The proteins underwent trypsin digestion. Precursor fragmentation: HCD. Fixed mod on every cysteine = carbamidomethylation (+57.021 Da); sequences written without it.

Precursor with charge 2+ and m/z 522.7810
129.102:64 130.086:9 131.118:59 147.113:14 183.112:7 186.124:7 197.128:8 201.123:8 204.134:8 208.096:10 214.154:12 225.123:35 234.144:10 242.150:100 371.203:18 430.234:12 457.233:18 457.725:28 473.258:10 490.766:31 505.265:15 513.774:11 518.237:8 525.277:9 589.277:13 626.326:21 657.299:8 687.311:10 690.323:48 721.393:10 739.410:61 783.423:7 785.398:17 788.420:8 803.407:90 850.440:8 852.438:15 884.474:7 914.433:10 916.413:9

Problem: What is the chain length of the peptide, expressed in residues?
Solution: The peptide has 9 residues.

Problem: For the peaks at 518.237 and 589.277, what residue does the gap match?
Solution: It works out to 71.040, which fits alanine (A) (residue mass 71.037).

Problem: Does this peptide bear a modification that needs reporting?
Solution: Yes, modified as follows: oxidation on M6.

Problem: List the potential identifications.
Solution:
1. LQLTAM(ox)HSK, probability 0.99

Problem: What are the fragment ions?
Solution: y1-H2O = 129.102; y1-NH3 = 130.086; y1 = 147.113; a2 = 214.154; b2-NH3 = 225.123; y2 = 234.144; b2 = 242.150; y3 = 371.203; y8-H2O++ = 457.233; y8-NH3++ = 457.725; parent-H2O++ = 513.774; y4 = 518.237; y5-CH4SO = 525.277; y5 = 589.277; y6-CH4SO = 626.326; y6 = 690.323; y7-CH4SO = 739.410; y7-H2O = 785.398; y7 = 803.407; y8-NH3 = 914.433

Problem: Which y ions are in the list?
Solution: y1, y2, y3, y4, y5, y6 and y7.

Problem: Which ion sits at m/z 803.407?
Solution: m/z 803.407 represents y7, namely the last 7 residues (LTAMHSK), charge 1+.

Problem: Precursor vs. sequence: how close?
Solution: The expected m/z is 522.7790, making the error +3.9 ppm.

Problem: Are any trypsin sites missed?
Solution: No missed cleavages.